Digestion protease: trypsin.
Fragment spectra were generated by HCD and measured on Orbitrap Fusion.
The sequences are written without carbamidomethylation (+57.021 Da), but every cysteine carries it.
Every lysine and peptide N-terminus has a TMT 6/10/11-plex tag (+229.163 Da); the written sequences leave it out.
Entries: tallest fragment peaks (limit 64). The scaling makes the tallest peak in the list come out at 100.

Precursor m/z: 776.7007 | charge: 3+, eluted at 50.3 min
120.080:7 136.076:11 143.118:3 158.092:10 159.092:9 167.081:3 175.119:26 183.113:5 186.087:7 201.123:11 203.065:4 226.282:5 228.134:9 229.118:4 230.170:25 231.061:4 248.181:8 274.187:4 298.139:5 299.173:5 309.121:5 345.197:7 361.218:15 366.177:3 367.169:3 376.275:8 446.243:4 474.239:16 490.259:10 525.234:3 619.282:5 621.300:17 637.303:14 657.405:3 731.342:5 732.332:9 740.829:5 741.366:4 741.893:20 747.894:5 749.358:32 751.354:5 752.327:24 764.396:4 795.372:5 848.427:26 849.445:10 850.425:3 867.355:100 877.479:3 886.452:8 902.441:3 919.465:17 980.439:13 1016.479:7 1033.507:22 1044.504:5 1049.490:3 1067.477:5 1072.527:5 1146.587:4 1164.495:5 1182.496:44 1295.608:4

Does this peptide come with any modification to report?
None.

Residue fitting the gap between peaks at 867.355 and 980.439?
For a gap of 113.084, the match is leucine or isoleucine (L/I), with residue mass 113.084.

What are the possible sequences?
DEYDDLSDLNAVQMESVR
P(correct): 99%

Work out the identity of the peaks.
136.076 = imm Y | 158.092 = y1-17 | 175.119 = y1 | 183.113 = int. LS-18 | 186.087 = int. NA | 201.123 = int. LS | 203.065 = int. SD | 228.134 = int. LN | 229.118 = int. DL | 230.170 = whole tag | 231.061 = int. DD | 274.187 = y2 | 299.173 = int. LNA | 345.197 = b1 | 361.218 = y3 | 366.177 = y6-18^2+ | 446.243 = a2 | 474.239 = b2 | 490.259 = y4 | 621.300 = y5 | 637.303 = b3 | 731.342 = y6-18 | 732.332 = y6-17 | 749.358 = y6 | 752.327 = b4 | 848.427 = y7 | 867.355 = b5 | 902.441 = y8-17 | 919.465 = y8 | 980.439 = b6 | 1016.479 = y9-17 | 1033.507 = y9 | 1067.477 = b7 | 1146.587 = y10 | 1164.495 = b8-18 | 1182.496 = b8

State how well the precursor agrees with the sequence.
From the calculated m/z, 776.7003, an error of +0.5 ppm follows.

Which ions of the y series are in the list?
y1, y2, y3, y4, y5, y6, y7, y8, y9 and y10.

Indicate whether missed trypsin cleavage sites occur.
None.